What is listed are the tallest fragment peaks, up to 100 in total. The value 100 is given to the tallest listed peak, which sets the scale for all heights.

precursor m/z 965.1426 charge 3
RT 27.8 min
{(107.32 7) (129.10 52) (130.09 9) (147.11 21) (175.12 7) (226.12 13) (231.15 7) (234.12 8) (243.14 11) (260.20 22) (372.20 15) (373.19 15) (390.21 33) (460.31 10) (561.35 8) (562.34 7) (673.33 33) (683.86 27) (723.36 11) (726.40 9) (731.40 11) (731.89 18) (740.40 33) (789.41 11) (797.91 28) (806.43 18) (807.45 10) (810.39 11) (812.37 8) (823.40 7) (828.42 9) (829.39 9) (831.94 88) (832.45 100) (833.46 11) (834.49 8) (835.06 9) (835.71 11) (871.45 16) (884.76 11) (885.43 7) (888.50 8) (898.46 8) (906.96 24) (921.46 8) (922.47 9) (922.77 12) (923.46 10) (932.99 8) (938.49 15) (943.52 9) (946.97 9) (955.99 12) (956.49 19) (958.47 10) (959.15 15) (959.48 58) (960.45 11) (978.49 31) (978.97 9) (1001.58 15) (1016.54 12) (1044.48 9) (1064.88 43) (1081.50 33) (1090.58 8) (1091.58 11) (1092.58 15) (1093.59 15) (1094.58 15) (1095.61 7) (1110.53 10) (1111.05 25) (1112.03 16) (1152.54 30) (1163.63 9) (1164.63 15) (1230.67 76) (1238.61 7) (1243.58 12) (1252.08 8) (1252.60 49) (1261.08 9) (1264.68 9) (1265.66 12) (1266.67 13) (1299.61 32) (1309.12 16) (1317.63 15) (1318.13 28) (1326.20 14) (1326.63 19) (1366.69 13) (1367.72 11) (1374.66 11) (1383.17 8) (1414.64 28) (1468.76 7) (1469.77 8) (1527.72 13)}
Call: KNFPADHKWNKLDFACGDMNTSIIK
Estimated confidence: firm, 99%
Elemental formula: C129H197N35O37S2 | Calculated mass: 2892.4051 Da | Error: +0.3 ppm | Matched intensity: 52% | Backbone bonds with an ion: 20 of 24 | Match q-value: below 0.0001 | Protein: Glycosyl hydrolase family 109 protein 1 (Amuc_0017, B2UL75) | Organism: Akkermansia muciniphila | Observed mass: 2892.406 Da | Stretches of unproven order: P4-D6, M19-T21
Marked peaks: 147.11 y1, 260.20 y2, 460.31 y4, 921.46 y8, 978.49 y9, 1081.50 y10, 1152.54 y11, 1299.61 y12, 1414.64 y13, 1527.72 y14, 828.42 y15++, 885.43 y16++, 1111.05 y19++, 1252.60 y22++, 1383.17 y24++, 243.14 b2, 390.21 b3, 673.33 b6, 810.39 b7, 938.49 b8, 1238.61 b10, 1366.69 b11, 683.86 b11++, 740.40 b12++, 797.91 b13++, 871.45 b14++, 906.96 b15++, 958.47 b16++, 1044.48 b18++, 1261.08 b22++, 1317.63 b23++, 129.10 y1-H2O, 130.09 y1-NH3, 789.41 y7-NH3, 1374.66 y24-NH3++, 226.12 b2-NH3, 372.20 b3-H2O, 373.19 b3-NH3, 731.40 b12-H2O++, 731.89 b12-NH3++, 898.46 b15-NH3++, 1252.08 b22-H2O++, 1309.12 b23-NH3++, 959.15 prec-H2O+++, 959.48 prec-NH3+++, 1318.13 b23++ M+1

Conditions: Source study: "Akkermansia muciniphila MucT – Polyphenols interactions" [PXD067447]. Material from Akkermansia muciniphila ATCC BAA-835 was analysed. Sample conditions: strain: MucT (ATCC BAA-835); material: cells; medium: basal medium; treatment: vehicle control; time: 21 h. The proteins had been digested by trypsin. Acquisition details: instrument Orbitrap Exploris 480, fragmentation HCD.